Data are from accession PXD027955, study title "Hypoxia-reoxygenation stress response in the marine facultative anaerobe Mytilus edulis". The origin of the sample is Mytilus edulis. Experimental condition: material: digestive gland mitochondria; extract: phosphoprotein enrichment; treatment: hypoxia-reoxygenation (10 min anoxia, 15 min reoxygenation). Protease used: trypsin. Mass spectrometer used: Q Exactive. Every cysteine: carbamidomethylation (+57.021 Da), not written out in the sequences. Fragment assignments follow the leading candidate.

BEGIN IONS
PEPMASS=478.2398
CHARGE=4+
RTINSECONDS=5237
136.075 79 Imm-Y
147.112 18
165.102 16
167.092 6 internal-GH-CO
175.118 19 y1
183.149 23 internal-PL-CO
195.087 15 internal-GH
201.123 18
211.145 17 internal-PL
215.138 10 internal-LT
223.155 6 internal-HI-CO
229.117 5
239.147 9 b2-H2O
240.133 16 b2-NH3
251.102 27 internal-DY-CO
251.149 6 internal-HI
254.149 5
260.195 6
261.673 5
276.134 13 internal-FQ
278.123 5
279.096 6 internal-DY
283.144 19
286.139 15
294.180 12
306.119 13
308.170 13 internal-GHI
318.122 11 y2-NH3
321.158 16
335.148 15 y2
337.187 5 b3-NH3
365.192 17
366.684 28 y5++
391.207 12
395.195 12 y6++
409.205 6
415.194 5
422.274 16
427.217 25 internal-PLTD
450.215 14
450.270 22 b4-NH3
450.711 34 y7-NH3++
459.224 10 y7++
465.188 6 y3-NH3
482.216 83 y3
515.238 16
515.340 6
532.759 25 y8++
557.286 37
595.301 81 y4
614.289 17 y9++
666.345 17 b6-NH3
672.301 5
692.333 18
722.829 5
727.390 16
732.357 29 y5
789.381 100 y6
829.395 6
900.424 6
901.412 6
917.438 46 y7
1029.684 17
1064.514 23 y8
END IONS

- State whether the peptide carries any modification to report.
  Modifications to report: none.

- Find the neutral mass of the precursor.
  The calculation (m/z − 1.00728) × 4 returns 1908.930 Da.

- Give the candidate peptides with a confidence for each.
  QKPLTDYFQGHIFCR (confident)

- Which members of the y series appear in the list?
  y1, y2, y3, y4, y5, y6, y7, y8 and y9.

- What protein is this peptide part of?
  Elongation factor Tu, mitochondrial (MEDL_8704, A0A8S3QDV1), residues 381 to 395.

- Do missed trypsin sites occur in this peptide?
  No missed sites.

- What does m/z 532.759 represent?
  The ion observed at m/z 532.759 is y8++. It represents the last 8 residues (FQGHIFCR), charge 2+.